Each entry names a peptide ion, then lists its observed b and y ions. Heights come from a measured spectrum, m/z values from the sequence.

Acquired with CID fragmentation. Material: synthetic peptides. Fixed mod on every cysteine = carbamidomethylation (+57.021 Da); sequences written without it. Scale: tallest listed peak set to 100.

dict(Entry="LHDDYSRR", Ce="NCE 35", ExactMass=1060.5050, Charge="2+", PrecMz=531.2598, peakList={175.1190: (29, "y1+"), 241.1057: (1, "b4++"), 251.1503: (63, "b2+"), 291.1613: (22, "y4++"), 331.2201: (7, "y2+"), 348.6748: (51, "y5++"), 366.1534: (49, "b6++"), 366.1772: (49, "b3+"), 406.1883: (31, "y6++"), 418.2521: (10, "y3+"), 444.2039: (13, "b7++"), 474.7177: (43, "y7++"), 481.2041: (100, "b4+"), 581.3154: (87, "y4+"), 644.2675: (5, "b5+"), 696.3423: (52, "y5+"), 731.2995: (4, "b6+"), 811.3693: (18, "y6+"), 887.4006: (35, "b7+"), 948.4282: (1, "y7+")})

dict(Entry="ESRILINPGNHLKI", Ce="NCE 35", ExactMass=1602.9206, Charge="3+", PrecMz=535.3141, peakList={187.0951: (1, "b3++"), 187.1441: (1, "y3++"), 217.0819: (1, "b2+"), 255.6736: (1, "y4++"), 260.1969: (9, "y2+"), 300.1792: (3, "b5++"), 312.6950: (1, "y5++"), 341.2057: (3, "y6++"), 356.7213: (4, "b6++"), 373.1830: (8, "b3+"), 373.2809: (8, "y3+"), 389.7321: (100, "y7++"), 413.7427: (10, "b7++"), 446.7536: (28, "y8++"), 462.2691: (3, "b8++"), 490.7798: (3, "b9++"), 503.2956: (17, "y9++"), 510.3398: (7, "y4+"), 547.8013: (1, "b10++"), 559.8376: (2, "y10++"), 599.3511: (28, "b5+"), 616.3307: (13, "b11++"), 616.3797: (13, "y11++"), 624.3828: (10, "y5+"), 672.8727: (24, "b12++"), 681.4042: (14, "y6+"), 694.4302: (19, "y12++"), 712.4352: (47, "b6+"), 736.9202: (58, "b13++"), 737.9463: (11, "y13++"), 778.4570: (81, "y7+"), 826.4781: (50, "b7+"), 892.4999: (12, "y8+"), 923.5309: (1, "b8+"), 980.5524: (1, "b9+"), 1005.5840: (1, "y9+"), 1094.5953: (2, "b10+"), 1118.6681: (1, "y10+"), 1231.6542: (1, "b11+"), 1231.7521: (1, "y11+")})

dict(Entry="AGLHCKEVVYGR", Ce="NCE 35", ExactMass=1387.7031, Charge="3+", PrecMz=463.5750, peakList={175.1190: (3, "y1+"), 190.1080: (1, "b4++"), 198.1055: (1, "y3++"), 232.1404: (11, "y2+"), 242.1499: (2, "b3+"), 247.6397: (5, "y4++"), 270.1234: (1, "b5++"), 297.1739: (3, "y5++"), 334.1709: (14, "b6++"), 361.6952: (1, "y6++"), 379.2088: (11, "b4+"), 395.2037: (82, "y3+"), 398.6922: (46, "b7++"), 425.7427: (8, "y7++"), 448.2263: (100, "b8++"), 494.2722: (81, "y4+"), 497.7606: (57, "b9++"), 505.7580: (18, "y8++"), 539.2395: (8, "b5+"), 574.2875: (50, "y9++"), 579.2922: (9, "b10++"), 593.3406: (34, "y5+"), 630.8295: (9, "y10++"), 659.3403: (12, "y11++"), 667.3344: (15, "b6+"), 722.3832: (10, "y6+"), 796.3770: (5, "b7+"), 850.4781: (1, "y7+"), 895.4454: (5, "b8+"), 994.5139: (1, "b9+"), 1010.5088: (1, "y8+"), 1147.5677: (1, "y9+")})

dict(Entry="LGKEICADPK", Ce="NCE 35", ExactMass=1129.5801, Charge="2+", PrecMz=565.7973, peakList={171.1128: (1, "b2+"), 244.1656: (49, "y2+"), 271.1708: (1, "b5++"), 299.2078: (1, "b3+"), 351.1862: (1, "b6++"), 352.1758: (1, "y6++"), 359.1925: (1, "y3+"), 416.6971: (1, "y7++"), 428.2504: (4, "b4+"), 430.2296: (1, "y4+"), 444.2182: (1, "b8++"), 480.7446: (3, "y8++"), 509.2553: (4, "y9++"), 541.3344: (3, "b5+"), 590.2603: (3, "y5+"), 701.3651: (1, "b6+"), 703.3444: (5, "y6+"), 772.4022: (1, "b7+"), 832.3869: (6, "y7+"), 887.4291: (100, "b8+"), 960.4819: (1, "y8+"), 984.4819: (1, "b9+"), 1017.5034: (1, "y9+")})

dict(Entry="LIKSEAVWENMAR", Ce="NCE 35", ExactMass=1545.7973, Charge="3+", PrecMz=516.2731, peakList={175.1190: (4, "y1+"), 189.1019: (1, "y3++"), 221.6548: (1, "b4++"), 227.1754: (5, "b2+"), 246.1234: (8, "y4++"), 246.1561: (8, "y2+"), 286.1761: (2, "b5++"), 310.6447: (5, "y5++"), 321.6947: (1, "b6++"), 355.2704: (2, "b3+"), 371.2289: (23, "b7++"), 377.1966: (8, "y3+"), 403.6843: (100, "y6++"), 453.2185: (9, "y7++"), 464.2686: (28, "b8++"), 488.7371: (20, "y8++"), 491.2395: (40, "y4+"), 528.7899: (17, "b9++"), 553.2584: (2, "y9++"), 571.3450: (3, "b5+"), 585.8113: (11, "b10++"), 596.7744: (4, "y10++"), 620.2820: (41, "y5+"), 642.3821: (23, "b6+"), 651.3315: (14, "b11++"), 660.8219: (30, "y11++"), 686.8501: (7, "b12++"), 717.3639: (5, "y12++"), 741.4505: (55, "b7+"), 806.3614: (36, "y6+"), 905.4298: (1, "y7+"), 927.5298: (5, "b8+"), 976.4669: (1, "y8+"), 1056.5724: (1, "b9+"), 1301.6559: (1, "b11+")})